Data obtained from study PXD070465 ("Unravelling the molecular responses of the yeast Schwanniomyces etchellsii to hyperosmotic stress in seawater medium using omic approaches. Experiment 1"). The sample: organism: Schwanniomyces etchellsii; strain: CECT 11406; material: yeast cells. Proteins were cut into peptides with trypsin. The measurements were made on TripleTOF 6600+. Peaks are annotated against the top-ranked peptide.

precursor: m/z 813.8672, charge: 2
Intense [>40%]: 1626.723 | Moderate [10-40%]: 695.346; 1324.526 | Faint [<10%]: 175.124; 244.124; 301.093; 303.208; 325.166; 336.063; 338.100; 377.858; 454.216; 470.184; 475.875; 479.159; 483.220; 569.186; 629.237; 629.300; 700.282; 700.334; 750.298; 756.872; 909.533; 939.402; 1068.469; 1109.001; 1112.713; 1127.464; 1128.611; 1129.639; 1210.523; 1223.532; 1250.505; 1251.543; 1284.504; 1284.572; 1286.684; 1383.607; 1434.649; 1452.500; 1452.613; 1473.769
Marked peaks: 695.35 (y5), 939.40 (y7), 1068.47 (y8), 1383.61 (y11), 1324.53 (b11), 1452.61 (b12), 1626.72 (precursor)
Likeliest peptide: DKVSEEEDNYDKR, 99%
PTMs: none
Chemical formula: C66H103N19O29
Monoisotopic mass: 1625.7169 Da
Matched intensity: 58%
Bond coverage: 6 of 12
Residues the ladder does not order: D1-K2, V3-E5, E7-D8, N9-D11